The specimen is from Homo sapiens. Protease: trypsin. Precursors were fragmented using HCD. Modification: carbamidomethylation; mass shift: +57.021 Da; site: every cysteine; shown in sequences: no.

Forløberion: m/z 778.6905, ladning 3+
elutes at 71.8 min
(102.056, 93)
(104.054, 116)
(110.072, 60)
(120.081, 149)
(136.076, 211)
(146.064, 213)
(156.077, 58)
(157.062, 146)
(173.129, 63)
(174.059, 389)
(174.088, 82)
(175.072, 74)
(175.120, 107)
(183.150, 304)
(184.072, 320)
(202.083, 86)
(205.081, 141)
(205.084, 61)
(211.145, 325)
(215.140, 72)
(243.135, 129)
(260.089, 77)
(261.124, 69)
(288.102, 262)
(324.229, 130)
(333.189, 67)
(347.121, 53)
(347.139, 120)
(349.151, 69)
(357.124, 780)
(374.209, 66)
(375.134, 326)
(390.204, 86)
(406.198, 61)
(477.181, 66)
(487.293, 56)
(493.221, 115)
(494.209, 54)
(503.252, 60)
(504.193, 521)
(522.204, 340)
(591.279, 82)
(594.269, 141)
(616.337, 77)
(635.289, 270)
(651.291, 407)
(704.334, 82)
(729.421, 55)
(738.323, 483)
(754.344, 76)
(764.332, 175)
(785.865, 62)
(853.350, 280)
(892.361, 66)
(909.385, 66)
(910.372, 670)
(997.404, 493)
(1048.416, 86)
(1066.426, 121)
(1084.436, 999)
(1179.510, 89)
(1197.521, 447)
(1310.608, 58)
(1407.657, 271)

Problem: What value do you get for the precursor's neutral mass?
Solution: (m/z − 1.00728) × 3 = 2333.050 Da.

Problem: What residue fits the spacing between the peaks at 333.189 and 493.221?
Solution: They sit 160.032 apart, and that matches cysteine (C) with carbamidomethylation (residue mass 160.031).

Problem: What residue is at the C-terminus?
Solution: Arginine [R].

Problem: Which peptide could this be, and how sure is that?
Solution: (+42.01)-MNSFLEYPILSSGDSGTCSAR
P(correct): 0.99
Other contenders: none in contention

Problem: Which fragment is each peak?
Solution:
y1: 175.120
y3: 333.189
y4: 493.221
y5: 594.269
y6: 651.291
y7: 738.323
y8: 853.350
y9: 910.372
y10: 997.404
y11: 1084.436
y12: 1197.521
y13: 1310.608
y14: 1407.657
y14^2: 704.334
y15^2: 785.865
b1: 174.059
b2: 288.102
b3: 375.134
b4: 522.204
b5: 635.289
b6: 764.332
y9-H2O: 892.361
y11-H2O: 1066.426
y12-H2O: 1179.510
b3-H2O: 357.124
b4-H2O: 504.193
b7-H2O: 909.385
a1: 146.064
a3: 347.139
a4: 494.209
internal-SS-H2O: 157.062
internal-NS-CO: 174.088
internal-SS: 175.072
internal-PI-CO: 183.150
internal-NS-H2O: 184.072
internal-NS: 202.083
internal-PI: 211.145
internal-LE-CO: 215.140
internal-LE: 243.135
internal-SGD: 260.089
internal-YP: 261.124
internal-PIL: 324.229
internal-SSGD: 347.121
internal-NSF: 349.151
internal-YPI: 374.209
internal-FLE: 390.204
internal-LEY: 406.198
internal-YPIL: 487.293
internal-LEYP: 503.252
immonium E: 102.056
immonium M: 104.054
immonium F: 120.081
immonium Y: 136.076

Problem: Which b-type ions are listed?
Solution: b1, b2, b3, b4, b5 and b6.

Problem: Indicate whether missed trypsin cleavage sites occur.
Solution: Missed sites: 0.

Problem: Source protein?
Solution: Homeobox protein Hox-A1 (HOXA1, P49639), residues 6 to 26.